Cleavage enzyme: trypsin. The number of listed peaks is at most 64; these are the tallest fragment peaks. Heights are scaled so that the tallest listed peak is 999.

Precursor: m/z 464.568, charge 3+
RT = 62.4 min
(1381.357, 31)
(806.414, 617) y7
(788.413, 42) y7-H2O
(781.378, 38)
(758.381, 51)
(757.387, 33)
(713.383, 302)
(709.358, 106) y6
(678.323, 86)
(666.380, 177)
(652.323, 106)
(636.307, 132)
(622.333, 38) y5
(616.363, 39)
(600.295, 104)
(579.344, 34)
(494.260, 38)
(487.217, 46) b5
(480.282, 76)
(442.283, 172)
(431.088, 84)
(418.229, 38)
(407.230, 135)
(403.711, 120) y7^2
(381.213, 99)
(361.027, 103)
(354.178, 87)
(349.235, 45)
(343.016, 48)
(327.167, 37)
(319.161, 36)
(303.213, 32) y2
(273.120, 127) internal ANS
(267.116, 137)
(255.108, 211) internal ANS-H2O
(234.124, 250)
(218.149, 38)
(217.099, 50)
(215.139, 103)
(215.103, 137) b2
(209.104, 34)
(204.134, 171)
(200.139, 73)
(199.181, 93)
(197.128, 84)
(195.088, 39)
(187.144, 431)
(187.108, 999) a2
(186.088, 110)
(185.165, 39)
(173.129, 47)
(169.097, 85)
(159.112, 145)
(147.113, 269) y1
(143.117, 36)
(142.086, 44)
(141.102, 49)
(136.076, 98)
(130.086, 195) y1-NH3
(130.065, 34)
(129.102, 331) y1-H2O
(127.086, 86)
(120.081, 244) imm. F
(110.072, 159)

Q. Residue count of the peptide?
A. 13 residues long.

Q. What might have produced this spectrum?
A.
#1 DVANSVPSFGDRK, very strong